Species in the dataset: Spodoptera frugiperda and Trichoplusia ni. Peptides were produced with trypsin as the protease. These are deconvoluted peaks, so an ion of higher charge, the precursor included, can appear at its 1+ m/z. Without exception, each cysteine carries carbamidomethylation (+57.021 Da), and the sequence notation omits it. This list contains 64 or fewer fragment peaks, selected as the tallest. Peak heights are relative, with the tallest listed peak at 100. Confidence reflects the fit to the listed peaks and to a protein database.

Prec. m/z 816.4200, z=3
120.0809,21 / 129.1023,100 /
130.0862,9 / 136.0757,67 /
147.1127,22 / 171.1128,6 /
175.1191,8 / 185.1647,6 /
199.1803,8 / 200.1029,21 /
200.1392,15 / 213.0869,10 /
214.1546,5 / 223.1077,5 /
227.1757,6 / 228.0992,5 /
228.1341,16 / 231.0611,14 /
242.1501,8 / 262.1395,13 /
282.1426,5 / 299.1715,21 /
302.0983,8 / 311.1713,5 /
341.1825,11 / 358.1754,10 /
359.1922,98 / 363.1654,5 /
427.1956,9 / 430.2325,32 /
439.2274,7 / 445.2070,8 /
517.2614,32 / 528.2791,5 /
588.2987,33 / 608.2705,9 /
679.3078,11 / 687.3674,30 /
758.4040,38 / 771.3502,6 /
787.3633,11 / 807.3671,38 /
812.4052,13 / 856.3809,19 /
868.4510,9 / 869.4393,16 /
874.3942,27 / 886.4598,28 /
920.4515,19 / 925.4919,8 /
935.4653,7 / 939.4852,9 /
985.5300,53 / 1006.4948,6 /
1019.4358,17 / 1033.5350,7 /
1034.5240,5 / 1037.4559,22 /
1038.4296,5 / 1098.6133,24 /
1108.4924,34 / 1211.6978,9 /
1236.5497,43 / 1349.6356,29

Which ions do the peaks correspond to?
y1+ at 147.1127, y2+ at 262.1395, y3+ at 359.1922, y4+ at 430.2325, y5+ at 517.2614, y6+ at 588.2987, y7+ at 687.3674, y8+ at 758.4040, y9+ at 886.4598, y10+ at 985.5300, y11+ at 1098.6133, y12+ at 1211.6978, b2+ at 231.0611, b3+ at 302.0983, b7+ at 787.3633, b8+ at 874.3942, b9+ at 1037.4559, b10+ at 1108.4924, b11+ at 1236.5497, b12+ at 1349.6356, y1-H2O+ at 129.1023, y1-NH3+ at 130.0862, y3-H2O+ at 341.1825, y9-H2O+ at 868.4510, y9-NH3+ at 869.4393, b8-H2O+ at 856.3809, int(AV) at 171.1128, int(LI-CO) at 199.1803, int(AQ) at 200.1029, int(AK) at 200.1392, int(PD) at 213.0869, int(QL-CO) at 214.1546, int(LI) at 227.1757, int(VQ) at 228.1341, int(QL) at 242.1501, int(VQA) at 299.1715, int(PPY) at 358.1754, int(YAQ) at 363.1654, int(PPYS) at 445.2070, int(PPYSY) at 608.2705, int(PPYSYA) at 679.3078, Imm-Y at 136.0757

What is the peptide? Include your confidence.
  DDAKPPYSYAQLIVQAVASAPDK - 0.99

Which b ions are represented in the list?
b2, b3, b7, b8, b9, b10, b11 and b12.

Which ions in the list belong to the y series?
y1, y2, y3, y4, y5, y6, y7, y8, y9, y10, y11 and y12.

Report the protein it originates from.
Forkhead box protein K1 (LOC118263974, A0A9R0EGM4, Spodoptera frugiperda), residues 249 to 271; the same sequence is also encoded elsewhere (other genes: 2).

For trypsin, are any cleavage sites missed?
No site was missed.